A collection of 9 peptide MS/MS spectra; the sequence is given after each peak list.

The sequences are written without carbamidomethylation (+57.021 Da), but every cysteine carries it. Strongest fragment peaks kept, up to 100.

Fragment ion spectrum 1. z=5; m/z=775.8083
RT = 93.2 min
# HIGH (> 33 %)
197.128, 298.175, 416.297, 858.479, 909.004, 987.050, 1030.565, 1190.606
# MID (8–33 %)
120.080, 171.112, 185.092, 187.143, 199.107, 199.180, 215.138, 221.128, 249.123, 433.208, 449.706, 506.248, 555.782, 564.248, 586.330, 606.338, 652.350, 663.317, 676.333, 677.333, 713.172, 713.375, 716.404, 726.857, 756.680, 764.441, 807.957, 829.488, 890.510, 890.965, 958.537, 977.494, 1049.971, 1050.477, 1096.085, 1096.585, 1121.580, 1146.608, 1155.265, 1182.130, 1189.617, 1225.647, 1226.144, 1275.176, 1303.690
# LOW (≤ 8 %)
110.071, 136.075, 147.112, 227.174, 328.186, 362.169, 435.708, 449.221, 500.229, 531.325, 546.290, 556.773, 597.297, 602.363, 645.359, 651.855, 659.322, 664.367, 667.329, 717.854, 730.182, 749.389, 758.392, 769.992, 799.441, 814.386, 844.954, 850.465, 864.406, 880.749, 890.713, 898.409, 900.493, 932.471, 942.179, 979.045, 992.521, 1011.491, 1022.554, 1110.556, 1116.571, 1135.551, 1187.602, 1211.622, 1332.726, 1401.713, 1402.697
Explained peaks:
ion	m/z
y_1	147.112
y_3	416.297
y_4	531.325
y_5	602.363
y_6	716.404
y_7	829.488
y_13 2+	764.441
y_14 2+	807.957
y_15 2+	858.479
y_16 2+	909.004
y_16 3+	606.338
y_17 2+	958.537
y_18 2+	987.050
y_19 2+	1030.565
y_20 2+	1096.085
y_21 2+	1146.608
y_22 2+	1182.130
y_23 2+	1225.647
y_24 2+	1275.176
b_2	215.138
b_13 2+	713.375
y_14-NH3 2+	799.441
y_16-NH3 2+	900.493
b_2-H2O	197.128
b_3-H2O	298.175
a_2	187.143
internal-TP-CO	171.112
internal-TP	199.107
internal-PTY	362.169
imm H	110.071
imm F	120.080
imm Y	136.075
y_20 2+ M+1	1096.585
y_23 2+ M+1	1226.144
Likeliest peptide: LTTPTYGDLNHLVSATMSGVTTSLRFPGQLNADLRK (0.99)
Calculated monoisotopic mass: 3874.0047 Da | Mass error: +0.1 ppm | Share of listed intensity explained: 52% | Species: Homo sapiens | Observed mass: 3874.005 Da

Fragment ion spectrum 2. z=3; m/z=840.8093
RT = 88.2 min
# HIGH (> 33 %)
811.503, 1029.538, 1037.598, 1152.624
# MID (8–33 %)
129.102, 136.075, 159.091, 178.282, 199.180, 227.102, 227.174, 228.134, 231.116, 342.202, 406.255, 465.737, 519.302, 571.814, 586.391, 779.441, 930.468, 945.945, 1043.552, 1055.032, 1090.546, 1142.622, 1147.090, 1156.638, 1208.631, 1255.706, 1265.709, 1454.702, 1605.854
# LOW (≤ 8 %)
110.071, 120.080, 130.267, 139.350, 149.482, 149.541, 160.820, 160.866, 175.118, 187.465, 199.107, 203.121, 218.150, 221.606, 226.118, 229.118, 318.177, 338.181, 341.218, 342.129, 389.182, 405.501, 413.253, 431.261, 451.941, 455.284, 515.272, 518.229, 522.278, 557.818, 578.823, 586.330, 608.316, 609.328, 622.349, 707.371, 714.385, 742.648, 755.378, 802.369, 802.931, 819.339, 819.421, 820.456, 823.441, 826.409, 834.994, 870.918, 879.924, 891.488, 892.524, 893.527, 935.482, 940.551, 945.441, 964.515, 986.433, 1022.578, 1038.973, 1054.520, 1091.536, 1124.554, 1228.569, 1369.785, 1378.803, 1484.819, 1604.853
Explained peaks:
ion	m/z
y_2	218.150
y_6	586.391
y_8	811.503
y_8 2+	406.255
y_9	940.551
y_10	1037.598
y_10 2+	519.302
y_11	1152.624
y_12	1265.709
y_13	1378.803
b_4	413.253
b_9	930.468
b_9 2+	465.737
b_10	1029.538
b_10 2+	515.272
b_11	1142.622
b_11 2+	571.814
b_12	1255.706
y_1-H2O	129.102
internal-PE-CO	199.107
internal-LL-CO	199.180
internal-PQ	226.118
internal-PE	227.102
internal-LL	227.174
internal-QV	228.134
internal-ID	229.118
internal-DPE	342.129
internal-LID	342.202
internal-LLID	455.284
Likeliest peptide: VKGQVSEMAVLLIDPEPQIAALAK (0.90)
Calculated monoisotopic mass: 2519.4033 Da | Mass error: +1.1 ppm | Share of listed intensity explained: 53% | Species: Homo sapiens | Observed mass: 2519.406 Da

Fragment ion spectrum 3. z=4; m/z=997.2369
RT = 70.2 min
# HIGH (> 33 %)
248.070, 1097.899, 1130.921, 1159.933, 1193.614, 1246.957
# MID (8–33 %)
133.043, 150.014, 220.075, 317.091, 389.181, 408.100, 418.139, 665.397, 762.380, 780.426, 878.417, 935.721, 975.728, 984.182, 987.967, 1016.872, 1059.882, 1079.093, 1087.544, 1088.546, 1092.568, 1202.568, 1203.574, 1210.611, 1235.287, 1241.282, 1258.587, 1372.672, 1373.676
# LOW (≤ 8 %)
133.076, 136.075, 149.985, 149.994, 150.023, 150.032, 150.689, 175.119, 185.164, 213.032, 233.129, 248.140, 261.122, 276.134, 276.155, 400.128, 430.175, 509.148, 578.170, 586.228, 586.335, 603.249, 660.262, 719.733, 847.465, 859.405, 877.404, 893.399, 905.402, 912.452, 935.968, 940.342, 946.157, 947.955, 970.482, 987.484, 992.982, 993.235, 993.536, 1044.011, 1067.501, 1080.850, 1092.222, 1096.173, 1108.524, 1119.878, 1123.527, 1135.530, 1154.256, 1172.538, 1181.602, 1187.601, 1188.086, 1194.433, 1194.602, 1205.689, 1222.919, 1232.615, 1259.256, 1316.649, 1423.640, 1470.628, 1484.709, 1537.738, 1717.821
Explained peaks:
ion	m/z
y_1	175.119
y_5	665.397
y_6	780.426
y_8	993.536
y_10	1205.689
y_18 2+	1079.093
y_18 3+	719.733
y_24 3+	946.157
y_26 3+	1016.872
y_27 3+	1059.882
y_28 3+	1097.899
y_29 3+	1130.921
y_30 3+	1159.933
y_31 3+	1193.614
y_32 3+	1246.957
b_2	248.070
b_3	408.100
b_4	509.148
b_30 2+	1717.821
b_5-H2O	578.170
a_2	220.075
parent-NH3 4+	992.982
imm C(cam)	133.043
imm Y	136.075
parent-NH3 4+ M+1	993.235
Likeliest peptide: SCCTSVNEVICHGIPDRRPLQEGDIVNVDITLYR (0.90)
Calculated monoisotopic mass: 3984.9244 Da | Mass error: -1.5 ppm | Share of listed intensity explained: 49% | Species: Homo sapiens | Observed mass: 3984.918 Da

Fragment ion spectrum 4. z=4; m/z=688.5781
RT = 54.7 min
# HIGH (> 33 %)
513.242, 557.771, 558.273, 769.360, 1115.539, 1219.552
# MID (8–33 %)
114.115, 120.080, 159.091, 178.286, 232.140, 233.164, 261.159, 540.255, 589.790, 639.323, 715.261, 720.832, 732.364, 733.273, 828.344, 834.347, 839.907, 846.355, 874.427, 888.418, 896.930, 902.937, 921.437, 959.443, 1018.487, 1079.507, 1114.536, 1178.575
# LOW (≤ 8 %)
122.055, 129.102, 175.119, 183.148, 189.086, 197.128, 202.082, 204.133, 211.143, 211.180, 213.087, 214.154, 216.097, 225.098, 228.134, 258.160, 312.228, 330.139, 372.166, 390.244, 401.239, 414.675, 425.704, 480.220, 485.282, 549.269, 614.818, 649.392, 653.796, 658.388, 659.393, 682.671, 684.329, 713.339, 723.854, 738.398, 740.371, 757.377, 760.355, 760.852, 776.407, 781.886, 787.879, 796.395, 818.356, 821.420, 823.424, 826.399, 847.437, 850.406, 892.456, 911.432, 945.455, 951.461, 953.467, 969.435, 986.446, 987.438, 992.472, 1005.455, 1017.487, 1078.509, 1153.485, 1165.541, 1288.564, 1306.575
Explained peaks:
ion	m/z
y_1	175.119
y_2	232.140
y_12 2+	720.832
y_13 2+	769.360
y_13 3+	513.242
y_15 2+	874.427
y_16 2+	902.937
b_2	189.086
b_8	834.347
y_3-NH3	330.139
y_4-NH3 2+	216.097
y_13-H2O 2+	760.355
y_13-NH3 2+	760.852
b_10-H2O	986.446
imm W	159.091
Likeliest peptide: TSLDTSNDLGPLPPGWEERTHTDGR (0.90)
Calculated monoisotopic mass: 2750.2896 Da | Mass error: -2.3 ppm | Share of listed intensity explained: 22% | Species: Homo sapiens | Observed mass: 2750.283 Da

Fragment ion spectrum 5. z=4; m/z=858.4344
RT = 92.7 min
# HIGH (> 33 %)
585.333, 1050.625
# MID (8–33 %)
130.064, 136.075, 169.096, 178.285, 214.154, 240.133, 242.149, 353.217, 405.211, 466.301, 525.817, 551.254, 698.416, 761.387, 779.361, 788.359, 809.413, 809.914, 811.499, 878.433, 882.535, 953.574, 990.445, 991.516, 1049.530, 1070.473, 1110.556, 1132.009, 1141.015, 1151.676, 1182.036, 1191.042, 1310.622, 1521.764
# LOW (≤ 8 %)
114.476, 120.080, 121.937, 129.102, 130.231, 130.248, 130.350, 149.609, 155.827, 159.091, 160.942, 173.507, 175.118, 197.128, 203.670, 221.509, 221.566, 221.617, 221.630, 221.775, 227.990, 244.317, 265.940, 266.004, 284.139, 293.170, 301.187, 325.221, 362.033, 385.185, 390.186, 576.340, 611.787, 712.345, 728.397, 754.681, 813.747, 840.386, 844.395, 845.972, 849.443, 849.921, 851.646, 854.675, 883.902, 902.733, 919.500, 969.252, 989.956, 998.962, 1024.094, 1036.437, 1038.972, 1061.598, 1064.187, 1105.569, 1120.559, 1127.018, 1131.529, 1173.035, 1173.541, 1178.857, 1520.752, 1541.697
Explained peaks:
ion	m/z
y_1	175.118
y_5	585.333
y_5 2+	293.170
y_6	698.416
y_7	811.499
y_8	882.535
y_9	953.574
y_10	1050.625
y_10 2+	525.817
y_11	1151.676
y_11 2+	576.340
b_2	242.149
b_3	405.211
b_13	1541.697
b_17 2+	998.962
b_20 2+	1191.042
b_9-H2O	1131.529
b_15-H2O 2+	883.902
b_17-H2O 2+	989.956
b_17-NH3 2+	990.445
b_18-NH3 2+	1038.972
b_19-NH3 2+	1132.009
b_20-H2O 2+	1182.036
a_2	214.154
internal-PA	169.096
internal-PAA	240.133
internal-PW	284.139
internal-PAAL	353.217
internal-PWT	385.185
internal-PAALI	466.301
imm F	120.080
imm Y	136.075
imm W	159.091
Likeliest peptide: QLYYAMEHLGTSFKDPDPWTPAALIPEALR (0.90)
Calculated monoisotopic mass: 3429.7067 Da | Mass error: +0.5 ppm | Share of listed intensity explained: 55% | Species: Homo sapiens | Observed mass: 3429.708 Da

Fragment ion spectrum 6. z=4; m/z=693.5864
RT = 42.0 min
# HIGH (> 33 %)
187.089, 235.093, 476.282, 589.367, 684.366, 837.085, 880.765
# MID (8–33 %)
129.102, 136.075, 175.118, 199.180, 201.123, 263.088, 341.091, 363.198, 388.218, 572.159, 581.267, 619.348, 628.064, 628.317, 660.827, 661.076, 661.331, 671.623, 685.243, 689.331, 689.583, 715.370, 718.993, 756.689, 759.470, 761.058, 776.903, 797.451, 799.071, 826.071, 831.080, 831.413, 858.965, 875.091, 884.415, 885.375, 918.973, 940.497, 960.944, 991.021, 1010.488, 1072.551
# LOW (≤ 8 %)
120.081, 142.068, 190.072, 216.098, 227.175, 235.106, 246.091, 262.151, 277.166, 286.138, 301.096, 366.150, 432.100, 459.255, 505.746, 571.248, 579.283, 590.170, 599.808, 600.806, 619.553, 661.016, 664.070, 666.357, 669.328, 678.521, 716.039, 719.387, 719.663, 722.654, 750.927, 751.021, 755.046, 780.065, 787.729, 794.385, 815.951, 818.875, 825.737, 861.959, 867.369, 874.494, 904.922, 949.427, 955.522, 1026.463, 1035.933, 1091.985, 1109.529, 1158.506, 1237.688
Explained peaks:
ion	m/z
y_1	175.118
y_2	262.151
y_3	363.198
y_4	476.282
y_5	589.367
y_7	759.470
y_8	874.494
y_13 2+	750.927
y_15 2+	858.965
y_16 2+	940.497
y_17 2+	991.021
y_17 3+	661.016
y_18 2+	1072.551
y_18 3+	715.370
y_19 3+	761.058
y_20 3+	780.065
y_21 3+	799.071
y_22 3+	837.085
y_22 4+	628.064
y_23 3+	880.765
y_23 4+	660.827
b_2	263.088
b_15 2+	885.375
b_16 2+	949.427
b_17 3+	671.623
b_19 2+	1091.985
y_4-NH3	459.255
a_2	235.093
parent-NH3 4+	689.331
internal-LI-CO	199.180
internal-LI	227.175
internal-MN	246.091
internal-DGL	286.138
internal-NGGH	366.150
imm Y	136.075
y_22 4+ M+1	628.317
y_23 4+ M+1	661.076
y_23 4+ M+2	661.331
parent-NH3 4+ M+1	689.583
Likeliest peptide: MMNGGHYTYSENRVEKDGLILTSR (0.99)
Calculated monoisotopic mass: 2770.3167 Da | Mass error: -0.1 ppm | Share of listed intensity explained: 56% | Species: Homo sapiens | Observed mass: 2770.316 Da

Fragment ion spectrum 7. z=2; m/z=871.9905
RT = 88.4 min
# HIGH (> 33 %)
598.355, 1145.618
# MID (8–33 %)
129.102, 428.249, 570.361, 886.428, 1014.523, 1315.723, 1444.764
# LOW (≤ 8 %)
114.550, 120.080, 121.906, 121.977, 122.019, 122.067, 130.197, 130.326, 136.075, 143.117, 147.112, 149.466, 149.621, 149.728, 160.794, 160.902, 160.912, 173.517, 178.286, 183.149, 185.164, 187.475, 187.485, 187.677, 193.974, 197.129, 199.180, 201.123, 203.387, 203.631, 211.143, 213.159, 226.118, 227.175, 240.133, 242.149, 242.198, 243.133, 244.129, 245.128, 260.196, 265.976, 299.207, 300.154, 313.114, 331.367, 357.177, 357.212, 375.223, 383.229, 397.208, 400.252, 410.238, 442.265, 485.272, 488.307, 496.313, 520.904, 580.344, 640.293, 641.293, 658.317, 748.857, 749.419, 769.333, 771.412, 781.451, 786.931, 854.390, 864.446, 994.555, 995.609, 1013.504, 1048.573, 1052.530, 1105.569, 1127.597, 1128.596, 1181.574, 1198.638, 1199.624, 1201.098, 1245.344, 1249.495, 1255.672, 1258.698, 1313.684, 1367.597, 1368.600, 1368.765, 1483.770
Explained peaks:
ion	m/z
y_2	260.196
y_3	375.223
y_4	488.307
y_6	749.419
y_7	864.446
y_9	1048.573
y_10	1145.618
y_11	1258.698
y_12	1315.723
y_13	1444.764
y_14 2+	786.931
b_3	299.207
b_4	428.249
b_5	485.272
b_6	598.355
b_10	994.555
b_12	1255.672
b_14	1483.770
y_3-H2O	357.212
y_10-H2O	1127.597
y_10-NH3	1128.596
b_4-H2O	410.238
b_6-H2O	580.344
a_2	143.117
a_4	400.252
a_6	570.361
internal-IP-CO	183.149
internal-IP	211.143
internal-DK	244.129
internal-EGI	300.154
internal-EGIP	397.208
internal-PALDNF	658.317
imm F	120.080
Likeliest peptide: GLKEGIPALDNFLDKL (0.99)
Calculated monoisotopic mass: 1741.9614 Da | Mass error: +2.9 ppm | Share of listed intensity explained: 59% | Species: Homo sapiens | Observed mass: 1741.966 Da

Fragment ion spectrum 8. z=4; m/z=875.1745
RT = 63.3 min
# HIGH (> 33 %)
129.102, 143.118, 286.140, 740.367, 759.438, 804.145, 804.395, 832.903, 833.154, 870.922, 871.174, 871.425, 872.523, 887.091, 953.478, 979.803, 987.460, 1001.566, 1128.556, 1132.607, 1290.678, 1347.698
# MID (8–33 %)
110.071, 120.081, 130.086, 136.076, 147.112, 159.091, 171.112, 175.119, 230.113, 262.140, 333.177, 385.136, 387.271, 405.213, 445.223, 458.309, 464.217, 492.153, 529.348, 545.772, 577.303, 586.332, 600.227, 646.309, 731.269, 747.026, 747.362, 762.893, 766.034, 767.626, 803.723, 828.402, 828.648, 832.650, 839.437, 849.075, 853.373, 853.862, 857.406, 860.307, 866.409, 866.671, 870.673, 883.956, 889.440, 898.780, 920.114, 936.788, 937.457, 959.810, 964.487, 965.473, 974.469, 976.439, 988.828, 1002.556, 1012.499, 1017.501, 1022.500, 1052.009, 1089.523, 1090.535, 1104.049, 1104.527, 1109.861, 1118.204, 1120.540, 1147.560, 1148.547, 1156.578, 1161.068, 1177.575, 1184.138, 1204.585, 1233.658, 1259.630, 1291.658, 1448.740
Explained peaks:
ion	m/z
y_1	147.112
y_2	262.140
y_3	333.177
y_4	464.217
y_5	577.303
y_6	740.367
y_7	839.437
y_8	953.478
y_9	1090.535
y_9 2+	545.772
y_10	1177.575
y_11 2+	646.309
y_16 2+	987.460
y_18 3+	747.026
y_19 2+	1148.547
y_19 3+	766.034
y_20 3+	803.723
y_24 3+	936.788
y_25 3+	979.803
y_28 3+	1109.861
y_28 4+	832.650
y_29 3+	1147.560
b_2	171.112
b_3	286.140
b_9	976.439
b_10	1089.523
b_12	1259.630
b_14 2+	762.893
b_16 2+	883.956
b_19 2+	1104.049
b_20 2+	1161.068
b_21 2+	1204.585
b_22 3+	849.075
b_23 3+	887.091
b_24 3+	920.114
b_25 3+	974.469
y_1-H2O	129.102
y_1-NH3	130.086
a_2	143.118
parent-H2O 4+	870.673
parent-NH3 4+	870.922
internal-FKE	405.213
imm H	110.071
imm F	120.081
imm Y	136.076
y_18 3+ M+1	747.362
y_28 4+ M+1	832.903
y_28 4+ M+2	833.154
parent-NH3 4+ M+1	871.174
parent-NH3 4+ M+2	871.425
Likeliest peptide: GIDFKEDGNILGHKLEYNYNSHNVYIMADK (0.99)
Calculated monoisotopic mass: 3496.6722 Da | Mass error: -0.9 ppm | Share of listed intensity explained: 53% | Species: Aequorea victoria | Observed mass: 3496.669 Da

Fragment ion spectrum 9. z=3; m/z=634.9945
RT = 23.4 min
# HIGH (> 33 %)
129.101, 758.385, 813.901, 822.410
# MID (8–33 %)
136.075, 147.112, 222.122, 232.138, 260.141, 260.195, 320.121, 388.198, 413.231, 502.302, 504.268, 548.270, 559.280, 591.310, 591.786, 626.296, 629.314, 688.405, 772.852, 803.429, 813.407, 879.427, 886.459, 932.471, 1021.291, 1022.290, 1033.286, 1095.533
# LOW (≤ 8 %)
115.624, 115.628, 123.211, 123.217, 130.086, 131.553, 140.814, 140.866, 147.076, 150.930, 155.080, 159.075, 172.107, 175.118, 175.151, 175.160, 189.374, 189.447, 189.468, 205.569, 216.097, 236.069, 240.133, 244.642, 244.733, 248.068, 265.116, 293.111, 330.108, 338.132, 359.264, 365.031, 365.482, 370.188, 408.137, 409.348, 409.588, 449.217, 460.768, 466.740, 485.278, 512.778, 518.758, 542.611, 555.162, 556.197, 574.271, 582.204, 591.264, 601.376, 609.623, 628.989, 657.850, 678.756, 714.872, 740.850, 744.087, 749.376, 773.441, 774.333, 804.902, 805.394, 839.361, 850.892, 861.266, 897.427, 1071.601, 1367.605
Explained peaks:
ion	m/z
y_1	147.112
y_2	260.195
y_3	359.264
y_6	773.441
y_9	1071.601
y_11 2+	657.850
y_12 2+	714.872
y_13 2+	758.385
y_14 2+	822.410
y_15 2+	886.459
y_15 3+	591.310
b_2	260.141
b_3	388.198
b_13 2+	772.852
y_1-H2O	129.101
y_1-NH3	130.086
y_13-H2O 2+	749.376
y_14-H2O 2+	813.407
y_14-NH3 2+	813.901
b_3-H2O	370.188
parent-H2O 3+	628.989
parent-NH3 3+	629.314
Likeliest peptide: MKQSNNEANLREEVLK (0.99)
Calculated monoisotopic mass: 1901.9629 Da | Mass error: -0.7 ppm | Share of listed intensity explained: 50% | Species: Homo sapiens | Observed mass: 1901.962 Da

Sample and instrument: Source organism: Homo sapiens. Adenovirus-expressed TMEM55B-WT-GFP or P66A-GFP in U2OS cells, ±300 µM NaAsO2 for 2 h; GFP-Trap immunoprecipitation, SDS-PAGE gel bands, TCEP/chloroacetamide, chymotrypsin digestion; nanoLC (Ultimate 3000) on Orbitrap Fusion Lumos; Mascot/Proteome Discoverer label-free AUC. How were the spectra acquired? On Orbitrap Fusion Lumos, using HCD.